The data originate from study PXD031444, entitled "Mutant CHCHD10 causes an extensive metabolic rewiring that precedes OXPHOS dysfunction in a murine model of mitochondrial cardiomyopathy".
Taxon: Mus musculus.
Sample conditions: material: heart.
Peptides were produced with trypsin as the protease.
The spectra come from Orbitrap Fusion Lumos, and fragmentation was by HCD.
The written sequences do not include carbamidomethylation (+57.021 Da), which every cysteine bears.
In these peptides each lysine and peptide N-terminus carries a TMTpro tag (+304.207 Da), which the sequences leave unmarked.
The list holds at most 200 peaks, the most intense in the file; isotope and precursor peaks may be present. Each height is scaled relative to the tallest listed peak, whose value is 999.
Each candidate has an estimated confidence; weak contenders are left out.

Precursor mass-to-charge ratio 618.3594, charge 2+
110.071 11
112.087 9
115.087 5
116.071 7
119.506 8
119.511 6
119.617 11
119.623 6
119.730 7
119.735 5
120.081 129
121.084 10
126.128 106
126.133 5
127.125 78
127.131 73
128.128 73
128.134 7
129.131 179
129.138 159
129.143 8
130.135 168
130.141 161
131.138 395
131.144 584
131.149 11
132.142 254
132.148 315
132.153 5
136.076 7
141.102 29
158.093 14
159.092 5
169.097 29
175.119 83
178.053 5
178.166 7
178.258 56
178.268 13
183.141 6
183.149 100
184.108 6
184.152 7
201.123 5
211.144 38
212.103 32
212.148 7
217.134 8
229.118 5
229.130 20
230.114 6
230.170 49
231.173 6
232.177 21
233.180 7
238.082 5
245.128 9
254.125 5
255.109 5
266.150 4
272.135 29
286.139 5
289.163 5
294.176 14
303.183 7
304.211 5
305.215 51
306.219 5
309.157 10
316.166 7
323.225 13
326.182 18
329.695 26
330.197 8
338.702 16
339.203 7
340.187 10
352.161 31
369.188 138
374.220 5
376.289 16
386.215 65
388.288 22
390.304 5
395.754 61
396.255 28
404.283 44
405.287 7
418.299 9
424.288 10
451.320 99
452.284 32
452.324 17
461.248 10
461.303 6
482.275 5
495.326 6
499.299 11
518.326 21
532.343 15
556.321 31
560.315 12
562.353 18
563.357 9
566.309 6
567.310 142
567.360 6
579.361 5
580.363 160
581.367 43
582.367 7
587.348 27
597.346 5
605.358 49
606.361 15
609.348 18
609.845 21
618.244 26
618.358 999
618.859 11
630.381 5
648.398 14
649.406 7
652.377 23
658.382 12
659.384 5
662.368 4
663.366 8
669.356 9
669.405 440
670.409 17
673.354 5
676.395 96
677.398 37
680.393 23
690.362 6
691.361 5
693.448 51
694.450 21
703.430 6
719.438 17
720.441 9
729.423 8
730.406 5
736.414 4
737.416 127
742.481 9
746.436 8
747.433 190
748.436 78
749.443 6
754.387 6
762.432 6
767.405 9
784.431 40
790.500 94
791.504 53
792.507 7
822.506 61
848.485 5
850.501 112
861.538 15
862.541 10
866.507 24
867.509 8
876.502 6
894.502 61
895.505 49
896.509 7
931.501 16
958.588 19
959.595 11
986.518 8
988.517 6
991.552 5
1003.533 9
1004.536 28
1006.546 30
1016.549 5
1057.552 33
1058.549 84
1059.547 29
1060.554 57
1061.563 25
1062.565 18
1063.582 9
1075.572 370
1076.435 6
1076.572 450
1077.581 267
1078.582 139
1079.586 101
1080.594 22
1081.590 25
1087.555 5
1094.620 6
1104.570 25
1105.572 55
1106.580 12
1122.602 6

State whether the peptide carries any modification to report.
No reportable modification.

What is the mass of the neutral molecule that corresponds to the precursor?
Neutral mass: 1234.704 Da; formula: (m/z − 1.00728) × 2.

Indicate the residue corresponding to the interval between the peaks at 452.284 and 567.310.
The peaks are 115.026 apart, matching aspartate (D) with residue mass 115.027.

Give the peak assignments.
175.12 is y1, 289.16 is y2, 386.22 is y3, 499.30 is y4, 556.32 is y5, 669.41 is y6, 784.43 is y7, 452.28 is b1, 567.31 is b2, 680.39 is b3, 737.42 is b4, 850.50 is b5, 158.09 is y1-NH3, 272.14 is y2-NH3, 369.19 is y3-NH3, 482.28 is y4-NH3, 652.38 is y6-NH3, 767.41 is y7-NH3, 424.29 is a1, 822.51 is a5, 609.35 is p-H2O++, 609.85 is p-NH3++, 618.36 is p++, 286.14 is internal DLG, 112.09 is immonium R-NH3, 120.08 is immonium F, 305.22 is intact tag, 126.13 is reporter, 126.13 is reporter, 127.13 is reporter, 127.13 is reporter, 128.13 is reporter, 128.13 is reporter, 129.13 is reporter, 129.14 is reporter, 129.14 is reporter, 130.14 is reporter, 130.14 is reporter, 131.14 is reporter, 131.14 is reporter, 131.15 is reporter, 132.14 is reporter, 132.15 is reporter, 132.15 is reporter, 121.08 is immonium F isotope, 306.22 is intact tag isotope, 618.86 is p++ isotope, 670.41 is y6 isotope

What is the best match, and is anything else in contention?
{"FDLGLPNR": "99%"}

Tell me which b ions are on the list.
b1, b2, b3, b4 and b5.